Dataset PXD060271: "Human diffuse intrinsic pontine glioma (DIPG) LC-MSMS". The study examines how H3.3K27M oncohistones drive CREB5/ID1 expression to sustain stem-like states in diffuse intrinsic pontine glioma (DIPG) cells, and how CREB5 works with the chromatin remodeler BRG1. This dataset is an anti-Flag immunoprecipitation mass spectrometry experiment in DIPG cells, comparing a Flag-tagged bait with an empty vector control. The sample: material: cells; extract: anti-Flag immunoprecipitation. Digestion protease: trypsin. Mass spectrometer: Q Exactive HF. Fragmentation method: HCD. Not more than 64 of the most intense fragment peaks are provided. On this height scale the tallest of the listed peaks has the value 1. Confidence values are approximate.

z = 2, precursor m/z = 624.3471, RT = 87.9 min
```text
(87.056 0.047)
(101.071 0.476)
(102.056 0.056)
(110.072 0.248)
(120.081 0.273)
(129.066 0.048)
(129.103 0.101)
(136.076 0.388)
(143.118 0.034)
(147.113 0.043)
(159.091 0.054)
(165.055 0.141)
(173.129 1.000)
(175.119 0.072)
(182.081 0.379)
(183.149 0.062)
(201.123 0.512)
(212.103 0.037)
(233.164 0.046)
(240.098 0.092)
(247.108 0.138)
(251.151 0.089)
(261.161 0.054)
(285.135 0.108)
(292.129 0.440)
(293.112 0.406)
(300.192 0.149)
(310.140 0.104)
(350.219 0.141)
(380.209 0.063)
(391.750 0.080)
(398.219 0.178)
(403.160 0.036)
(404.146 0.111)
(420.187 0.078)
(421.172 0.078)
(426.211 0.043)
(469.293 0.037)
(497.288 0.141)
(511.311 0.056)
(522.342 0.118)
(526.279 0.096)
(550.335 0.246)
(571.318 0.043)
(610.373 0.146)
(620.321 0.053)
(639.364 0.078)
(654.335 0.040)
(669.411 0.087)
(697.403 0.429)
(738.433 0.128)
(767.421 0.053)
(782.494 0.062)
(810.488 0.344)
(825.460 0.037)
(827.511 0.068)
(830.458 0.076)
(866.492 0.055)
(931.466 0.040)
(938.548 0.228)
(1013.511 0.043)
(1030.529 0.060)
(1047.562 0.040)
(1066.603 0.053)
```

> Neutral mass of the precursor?
1246.680 Da, which is the difference m/z − 1.00728 multiplied by 2.

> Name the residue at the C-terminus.
Tyrosine, i.e. Y.

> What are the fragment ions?
101.071 (immonium Q), 110.072 (immonium H), 120.081 (immonium F), 136.076 (immonium Y), 173.129 (a2), 182.081 (y1), 201.123 (b2), 233.164 (int. FL-CO), 251.151 (int. LH), 261.161 (int. FL), 285.135 (int. HF), 292.129 (y2-H2O), 293.112 (y2-NH3), 300.192 (b3), 310.140 (y2), 350.219 (int. VLH), 398.219 (int. LHF), 420.187 (y3-H2O), 421.172 (y3-NH3), 497.288 (int. VLHF), 522.342 (a5), 526.279 (int. HFLQ), 550.335 (b5), 669.411 (a6), 697.403 (b6), 782.494 (a7), 810.488 (b7), 931.466 (y7-NH3), 938.548 (b8), 1030.529 (y8-NH3), 1047.562 (y8), 1066.603 (b9)

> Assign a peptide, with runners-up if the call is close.
SLVLHFLQQY
Certainty: 0.99
Alternatives: nothing close

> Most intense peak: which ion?
What appears at m/z 173.129 is a2, namely the first 2 residues (SL), charge 1+, minus CO.

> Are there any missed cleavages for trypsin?
Missed sites: 0.